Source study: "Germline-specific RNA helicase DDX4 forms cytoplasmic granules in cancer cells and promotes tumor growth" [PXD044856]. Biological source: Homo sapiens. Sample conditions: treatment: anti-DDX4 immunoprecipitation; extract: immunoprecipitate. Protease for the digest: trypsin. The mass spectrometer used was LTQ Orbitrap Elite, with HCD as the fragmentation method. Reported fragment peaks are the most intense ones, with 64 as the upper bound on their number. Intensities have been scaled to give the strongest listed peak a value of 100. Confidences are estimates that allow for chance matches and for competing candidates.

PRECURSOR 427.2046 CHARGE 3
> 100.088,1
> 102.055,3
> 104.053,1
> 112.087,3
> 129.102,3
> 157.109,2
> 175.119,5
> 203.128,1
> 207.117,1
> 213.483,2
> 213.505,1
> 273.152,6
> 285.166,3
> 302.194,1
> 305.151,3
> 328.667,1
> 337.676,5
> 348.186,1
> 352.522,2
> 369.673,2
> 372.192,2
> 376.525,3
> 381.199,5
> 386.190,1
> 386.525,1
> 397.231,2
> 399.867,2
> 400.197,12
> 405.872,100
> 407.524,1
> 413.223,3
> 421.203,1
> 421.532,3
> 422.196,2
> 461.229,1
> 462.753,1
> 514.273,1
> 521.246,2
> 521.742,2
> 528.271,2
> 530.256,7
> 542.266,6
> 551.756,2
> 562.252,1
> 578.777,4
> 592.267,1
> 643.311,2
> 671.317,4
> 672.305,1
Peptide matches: {"RQQEEMM(ox)RR": 0.80, "RQQEEM(ox)MRR": 0.20}
From protein: Non-POU domain-containing octamer-binding protein (NONO, Q15233)
Position in protein: 357-365
Organism: Homo sapiens
Matched peaks (first sequence): 102.055 (Imm-E), 104.053 (Imm-M), 112.087 (Imm-R-NH3), 157.109 (y1-H2O), 175.119 (y1), 207.117 (b3^2), 273.152 (y4-CH4SO^2), 285.166 (b2), 305.151 (y4^2), 337.676 (y5-CH4SO^2), 369.673 (y5^2), 405.872 (parent-CH4SO^3), 413.223 (b3), 421.203 (parent-H2O^3), 421.532 (parent-NH3^3), 461.229 (y3-NH3), 514.273 (a4), 530.256 (y8-CH4SO^2), 542.266 (b4), 562.252 (y8^2), 592.267 (y4-NH3), 643.311 (a5), 671.317 (b5)